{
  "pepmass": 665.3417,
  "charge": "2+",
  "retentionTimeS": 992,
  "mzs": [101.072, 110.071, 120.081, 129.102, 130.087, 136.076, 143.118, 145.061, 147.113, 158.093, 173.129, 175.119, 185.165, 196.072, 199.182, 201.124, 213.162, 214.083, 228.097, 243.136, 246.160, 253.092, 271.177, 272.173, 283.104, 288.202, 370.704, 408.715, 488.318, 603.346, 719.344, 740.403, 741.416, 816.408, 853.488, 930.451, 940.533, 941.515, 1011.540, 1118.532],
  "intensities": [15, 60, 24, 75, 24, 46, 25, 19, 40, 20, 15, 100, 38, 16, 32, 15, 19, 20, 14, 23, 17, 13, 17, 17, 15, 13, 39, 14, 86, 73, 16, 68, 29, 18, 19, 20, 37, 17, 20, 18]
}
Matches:
#1 GSSSASLHN(deam)SIIR: very high
Mass error: +0.3 ppm
Matched intensity: 48%
Bond coverage: 7 of 12
Organism: Mus musculus
Order not shown by the fragments: G1-S2, S3-S6, S10-I11
Fragment assignments:
* 175.119 = y1
* 288.202 = y2
* 488.318 = y4
* 603.346 = y5
* 740.403 = y6
* 370.704 = y6 2+
* 853.488 = y7
* 145.061 = b2
* 158.093 = y1-NH3
* 271.177 = y2-NH3
* 214.083 = b3-H2O
* 173.129 = int. SL-CO
* 201.124 = int. SL
* 253.092 = int. HN(deam)
* 110.071 = immonium H

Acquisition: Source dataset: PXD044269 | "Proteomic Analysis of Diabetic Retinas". Material from Mus musculus was analysed. Recorded for this sample: strain: C57BL/6J; material: retina; extract: global proteome (no glycan enrichment). Enzyme used for proteolysis: trypsin. Peptides were fragmented with HCD and the spectra were recorded on LTQ Orbitrap Velos.